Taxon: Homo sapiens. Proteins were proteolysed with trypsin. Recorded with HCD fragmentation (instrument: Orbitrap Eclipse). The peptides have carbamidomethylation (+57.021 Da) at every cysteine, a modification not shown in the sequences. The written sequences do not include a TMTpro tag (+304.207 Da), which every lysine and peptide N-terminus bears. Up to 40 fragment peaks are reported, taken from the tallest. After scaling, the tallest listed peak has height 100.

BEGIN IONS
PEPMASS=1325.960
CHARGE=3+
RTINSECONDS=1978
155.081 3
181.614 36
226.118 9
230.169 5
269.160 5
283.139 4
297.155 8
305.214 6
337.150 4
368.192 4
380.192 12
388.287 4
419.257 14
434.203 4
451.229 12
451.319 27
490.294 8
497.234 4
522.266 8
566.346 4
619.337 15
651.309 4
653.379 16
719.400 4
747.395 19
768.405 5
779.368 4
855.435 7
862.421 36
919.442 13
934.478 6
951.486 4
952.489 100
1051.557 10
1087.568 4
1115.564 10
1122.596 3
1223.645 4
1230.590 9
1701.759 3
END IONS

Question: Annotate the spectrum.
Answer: 451.319 y1 +K; 566.346 y2 +D; 653.379 y3 +S; 768.405 y4 +D; 855.435 y5 +S; 952.489 y6 +P; 1051.557 y7 +V; 1122.596 y8 +A; 1223.645 y9 +T; 419.257 b1 +N; 490.294 b2 +A; 619.337 b3 +E; 747.395 b4 +Q; 862.421 b5 +N[Deamidated]; 919.442 b6 +G; 1115.564 b8 +PV; 1230.590 b9 +D; 1701.759 b14; 934.478 y6-H2O; 719.400 a4; 1087.568 a8; 155.081 internal-GP; 226.118 internal-PQ; 283.139 internal-GPQ; 297.155 internal-PQA; 368.192 internal-PQAA; 380.192 internal-PGPQ; 451.229 internal-PGPQA; 497.234 internal-PVDGQ; 522.266 internal-PGPQAA; 305.214 tag ion

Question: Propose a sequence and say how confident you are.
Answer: NAEQN[Deamidated]GPVDGQGDNPGPQAAEQGTDTAVPSDSDK
Estimated probability: 99%

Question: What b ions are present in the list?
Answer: b1, b2, b3, b4, b5, b6, b8, b9 and b14.

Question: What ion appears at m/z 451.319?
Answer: The ion y1 accounts for m/z 451.319: the last residue (K), charge 1+.